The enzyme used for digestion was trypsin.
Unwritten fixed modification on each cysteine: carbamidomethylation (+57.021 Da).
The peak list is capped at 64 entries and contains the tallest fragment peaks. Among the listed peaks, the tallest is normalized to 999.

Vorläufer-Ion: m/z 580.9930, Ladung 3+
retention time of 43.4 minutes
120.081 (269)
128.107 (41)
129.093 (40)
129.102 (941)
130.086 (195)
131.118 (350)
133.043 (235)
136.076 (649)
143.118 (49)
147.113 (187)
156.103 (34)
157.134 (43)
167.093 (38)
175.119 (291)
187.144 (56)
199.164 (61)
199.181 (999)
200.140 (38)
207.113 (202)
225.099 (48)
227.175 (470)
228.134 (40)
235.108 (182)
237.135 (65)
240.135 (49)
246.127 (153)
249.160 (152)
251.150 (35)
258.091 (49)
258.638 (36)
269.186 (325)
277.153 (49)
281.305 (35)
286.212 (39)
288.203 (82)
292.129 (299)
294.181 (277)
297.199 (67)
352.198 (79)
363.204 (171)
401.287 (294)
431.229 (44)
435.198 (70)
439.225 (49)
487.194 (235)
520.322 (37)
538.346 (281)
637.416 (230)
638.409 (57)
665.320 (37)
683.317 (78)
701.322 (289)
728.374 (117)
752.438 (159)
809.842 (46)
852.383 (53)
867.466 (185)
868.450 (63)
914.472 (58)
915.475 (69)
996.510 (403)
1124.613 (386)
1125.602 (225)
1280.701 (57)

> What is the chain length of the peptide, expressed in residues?
Number of residues: 15.

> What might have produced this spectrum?
ILYAGVKEDDVHLLR
Estimated probability: 99%
Other contenders: none in contention

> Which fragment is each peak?
imm Y at 136.08, y1 at 175.12, a2 at 199.18, internal YA-28 at 207.11, b2 at 227.18, internal AGV at 228.13, internal YA at 235.11, internal VH at 237.14, internal LY-28 at 249.16, internal HL at 251.15, internal LY at 277.15, y2 at 288.20, internal YAG at 292.13, y3 at 401.29, y4 at 538.35, y5 at 637.42, y6 at 752.44, y7 at 867.47, y8 at 996.51, y9 at 1124.61, y11 at 1280.70

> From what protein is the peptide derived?
Cytosol aminopeptidase (pepA, O25294, Helicobacter pylori), residues 57 to 71.